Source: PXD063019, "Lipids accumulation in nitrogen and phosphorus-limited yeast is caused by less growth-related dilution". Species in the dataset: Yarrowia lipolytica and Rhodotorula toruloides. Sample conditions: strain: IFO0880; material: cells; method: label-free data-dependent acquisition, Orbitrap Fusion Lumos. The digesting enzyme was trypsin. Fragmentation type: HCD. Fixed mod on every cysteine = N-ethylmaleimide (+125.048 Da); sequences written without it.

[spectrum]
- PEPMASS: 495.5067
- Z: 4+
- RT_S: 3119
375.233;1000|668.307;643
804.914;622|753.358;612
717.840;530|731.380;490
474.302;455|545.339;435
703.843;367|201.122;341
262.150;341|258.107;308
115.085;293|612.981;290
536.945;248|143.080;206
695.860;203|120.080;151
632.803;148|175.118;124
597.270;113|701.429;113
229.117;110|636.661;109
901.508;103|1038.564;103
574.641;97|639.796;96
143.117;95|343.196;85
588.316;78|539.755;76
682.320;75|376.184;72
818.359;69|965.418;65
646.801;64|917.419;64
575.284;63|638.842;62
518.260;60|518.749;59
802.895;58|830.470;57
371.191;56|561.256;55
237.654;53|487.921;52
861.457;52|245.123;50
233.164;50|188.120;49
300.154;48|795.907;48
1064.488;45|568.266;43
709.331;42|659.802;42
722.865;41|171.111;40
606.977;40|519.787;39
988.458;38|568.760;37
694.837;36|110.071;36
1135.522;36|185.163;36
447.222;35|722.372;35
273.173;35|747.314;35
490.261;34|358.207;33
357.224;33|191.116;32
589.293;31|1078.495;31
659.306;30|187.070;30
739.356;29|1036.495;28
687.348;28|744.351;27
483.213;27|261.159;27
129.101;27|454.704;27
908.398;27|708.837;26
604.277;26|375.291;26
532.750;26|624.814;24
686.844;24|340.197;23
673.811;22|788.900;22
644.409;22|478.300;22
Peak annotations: {"175.118": "y(1)", "262.150": "y(2)", "375.233": "y(3)", "188.120": "y(3) 2+", "474.302": "y(4)", "237.654": "y(4) 2+", "545.339": "y(5)", "273.173": "y(5) 2+", "644.409": "y(6)", "701.429": "y(7)", "830.470": "y(8)", "901.508": "y(9)", "1038.564": "y(10)", "519.787": "y(10) 2+", "588.316": "y(11) 2+", "638.842": "y(12) 2+", "695.860": "y(13) 2+", "731.380": "y(14) 2+", "487.921": "y(14) 3+", "804.914": "y(15) 2+", "536.945": "y(15) 3+", "861.457": "y(16) 2+", "574.641": "y(16) 3+", "612.981": "y(17) 3+", "636.661": "y(18) 3+", "143.080": "b(2)", "258.107": "b(3)", "371.191": "b(4)", "518.260": "b(5)", "589.293": "b(6)", "1078.495": "b(10)", "539.755": "b(10) 2+", "639.796": "b(12) 2+", "668.307": "b(13) 2+", "717.840": "b(14) 2+", "753.358": "b(15) 2+", "802.895": "b(16) 2+", "245.123": "y(2)-NH3", "357.224": "y(3)-H2O", "358.207": "y(3)-NH3", "687.348": "y(13)-NH3 2+", "722.372": "y(14)-H2O 2+", "722.865": "y(14)-NH3 2+", "795.907": "y(15)-H2O 2+", "659.306": "b(13)-H2O 2+", "708.837": "b(14)-H2O 2+", "709.331": "b(14)-NH3 2+", "744.351": "b(15)-H2O 2+", "115.085": "a(2)", "343.196": "a(4)", "490.261": "a(5)", "143.117": "VA-CO internal", "171.111": "VA internal", "187.070": "AD internal", "201.122": "LS internal", "229.117": "DL internal", "233.164": "LF-CO internal", "261.159": "LF internal", "300.154": "ADL internal", "376.184": "DLF internal", "447.222": "ADLF internal", "110.071": "imm. H", "120.080": "imm. F", "659.802": "b(13)-H2O 2+ M+1"}
Ranked matches:
1) AADLFANTHHAEGVAVLSR - secure
Molecular formula: C86H135N27O27
Monoisotopic mass: 1978.0021 Da
Error: -2.2 ppm
Matched intensity: 84%
Stretches of unproven order: none